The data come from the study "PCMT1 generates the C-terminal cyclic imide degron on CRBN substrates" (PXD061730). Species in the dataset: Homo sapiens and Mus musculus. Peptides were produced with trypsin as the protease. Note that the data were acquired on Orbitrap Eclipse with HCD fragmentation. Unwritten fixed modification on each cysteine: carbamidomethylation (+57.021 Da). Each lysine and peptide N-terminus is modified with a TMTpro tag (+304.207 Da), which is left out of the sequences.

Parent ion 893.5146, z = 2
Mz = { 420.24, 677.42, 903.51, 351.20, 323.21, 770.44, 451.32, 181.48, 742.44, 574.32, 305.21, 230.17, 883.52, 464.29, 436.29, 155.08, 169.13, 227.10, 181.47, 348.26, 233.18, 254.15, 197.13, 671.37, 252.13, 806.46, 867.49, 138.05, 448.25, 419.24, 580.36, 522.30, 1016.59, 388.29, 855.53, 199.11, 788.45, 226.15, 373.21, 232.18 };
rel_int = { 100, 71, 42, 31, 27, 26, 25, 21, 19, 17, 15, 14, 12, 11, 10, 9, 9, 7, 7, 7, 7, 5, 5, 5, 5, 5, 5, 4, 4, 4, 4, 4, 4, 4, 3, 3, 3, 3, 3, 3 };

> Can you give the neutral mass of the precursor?
1785.015 Da, obtained as 2 × (m/z − 1.00728).

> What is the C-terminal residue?
Lysine, written K.

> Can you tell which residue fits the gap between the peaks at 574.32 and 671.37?
The match is proline (P): gap 97.05, residue mass 97.05.

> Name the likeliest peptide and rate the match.
#1 DPGPVIPEPEK (confidence 99%)

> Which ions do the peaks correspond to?
b1 at 420.24, y3 at 677.42, y5 at 903.51, int. PGPV at 351.20, b5 at 770.44, y1 at 451.32, a5 at 742.44, b3 at 574.32, tag ion at 305.21, b6 at 883.52, int. PGPVI at 464.29, int. PG at 155.08, int. PV-CO at 169.13, int. PE at 227.10, int. GPV at 254.15, int. PV at 197.13, b4 at 671.37, int. PGP at 252.13, y4 at 806.46, y2 at 580.36, y6 at 1016.59, a6 at 855.53, int. PE-CO at 199.11, y4-H2O at 788.45